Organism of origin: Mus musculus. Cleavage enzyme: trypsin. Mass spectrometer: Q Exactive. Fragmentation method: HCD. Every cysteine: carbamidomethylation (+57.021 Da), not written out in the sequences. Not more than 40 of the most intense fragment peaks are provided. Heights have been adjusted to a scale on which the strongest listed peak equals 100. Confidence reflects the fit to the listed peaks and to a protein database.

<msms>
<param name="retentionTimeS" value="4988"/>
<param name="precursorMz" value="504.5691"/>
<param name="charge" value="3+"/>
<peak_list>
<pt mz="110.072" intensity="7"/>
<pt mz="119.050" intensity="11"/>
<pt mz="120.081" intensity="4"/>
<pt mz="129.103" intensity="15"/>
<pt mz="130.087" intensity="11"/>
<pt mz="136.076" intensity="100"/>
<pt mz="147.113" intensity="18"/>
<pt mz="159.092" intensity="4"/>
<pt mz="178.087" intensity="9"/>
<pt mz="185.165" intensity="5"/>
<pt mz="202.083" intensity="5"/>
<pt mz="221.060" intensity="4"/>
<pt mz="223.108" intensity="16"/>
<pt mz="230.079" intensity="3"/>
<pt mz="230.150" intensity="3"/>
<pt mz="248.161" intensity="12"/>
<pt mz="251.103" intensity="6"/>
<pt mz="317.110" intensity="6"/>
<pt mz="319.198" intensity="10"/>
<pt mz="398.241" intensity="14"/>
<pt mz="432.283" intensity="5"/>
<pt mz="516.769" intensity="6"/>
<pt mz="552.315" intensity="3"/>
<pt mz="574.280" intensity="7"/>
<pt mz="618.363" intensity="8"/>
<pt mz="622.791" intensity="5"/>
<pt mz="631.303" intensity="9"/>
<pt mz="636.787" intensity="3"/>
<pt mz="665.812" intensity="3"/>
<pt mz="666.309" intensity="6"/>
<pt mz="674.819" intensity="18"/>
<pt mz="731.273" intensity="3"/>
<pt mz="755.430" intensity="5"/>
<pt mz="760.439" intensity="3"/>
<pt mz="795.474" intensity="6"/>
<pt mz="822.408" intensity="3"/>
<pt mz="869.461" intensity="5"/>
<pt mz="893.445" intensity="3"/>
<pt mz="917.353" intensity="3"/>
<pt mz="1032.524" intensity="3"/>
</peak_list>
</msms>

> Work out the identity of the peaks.
147.11 y1
248.16 y2
319.20 y3
432.28 y4
618.36 y5
869.46 y7
1032.52 y8
516.77 y8²⁺
574.28 y9²⁺
631.30 y10²⁺
674.82 y11²⁺
251.10 b2
129.10 y1-H2O
130.09 y1-NH3
230.15 y2-H2O
622.79 y10-NH3²⁺
665.81 y11-H2O²⁺
666.31 y11-NH3²⁺
223.11 a2
202.08 internal SN
230.08 internal ND
317.11 internal SND
110.07 immonium H
136.08 immonium Y
159.09 immonium W

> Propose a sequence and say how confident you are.
YSNDYNHWLATK [99%]

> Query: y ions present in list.
y1, y2, y3, y4, y5, y7, y8, y9, y10 and y11.

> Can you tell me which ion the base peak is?
Peak m/z 136.076 -> immonium Y: the immonium ion of tyrosine.